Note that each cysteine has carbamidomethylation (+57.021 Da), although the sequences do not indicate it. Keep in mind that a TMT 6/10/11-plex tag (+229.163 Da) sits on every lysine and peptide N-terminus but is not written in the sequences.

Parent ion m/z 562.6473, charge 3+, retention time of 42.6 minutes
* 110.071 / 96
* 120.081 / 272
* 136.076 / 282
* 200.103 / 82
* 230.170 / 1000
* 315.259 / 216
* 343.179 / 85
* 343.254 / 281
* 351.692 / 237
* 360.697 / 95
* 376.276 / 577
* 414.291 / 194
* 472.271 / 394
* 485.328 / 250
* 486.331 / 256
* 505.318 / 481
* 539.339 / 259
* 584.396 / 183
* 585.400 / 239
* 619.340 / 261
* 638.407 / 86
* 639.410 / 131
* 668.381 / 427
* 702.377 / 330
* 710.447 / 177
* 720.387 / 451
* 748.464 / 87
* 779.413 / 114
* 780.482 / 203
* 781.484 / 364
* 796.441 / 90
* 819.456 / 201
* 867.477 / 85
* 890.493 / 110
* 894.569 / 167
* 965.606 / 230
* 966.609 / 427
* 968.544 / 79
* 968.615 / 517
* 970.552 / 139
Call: NQFTVAQYEK
Conf.: confident
Formula: C71[13C]8H122N16[15N]2O22; Monoisotopic mass: 1684.9190 Da; Bonds covered: 8 of 9; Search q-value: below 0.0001; Source protein: Sulfotransferase 1 family member D1 (Sult1d1, Q3UZZ6); Precursor neutral mass: 1684.920 Da; Order not fixed by the main ion series: N1-Q2
Peak identities: 230.170 (cleaved tag) | 376.276 (y1+) | 505.318 (y2+) | 720.387 (b4+) | 668.381 (y3+) | 472.271 (b2+) | 702.377 (b4-H2O+) | 136.076 (immonium Y) | 120.081 (immonium F) | 619.340 (b3+) | 819.456 (b5+) | 779.413 (y4-NH3+) | 890.493 (b6+) | 796.441 (y4+) | 867.477 (y5+) | 200.103 (int AQ)

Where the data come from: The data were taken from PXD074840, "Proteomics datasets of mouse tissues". The biological material was derived from Mus musculus. Tissue-resolved proteome and N-glycoproteome atlas of adult male and female C57BL/6N mice across many tissues. Each tissue was analysed as a TMT 11-plex set of five males and five females plus a pooled reference. Enzymatic digestion was performed using trypsin. Acquisition details: instrument Orbitrap Exploris 240, fragmentation HCD.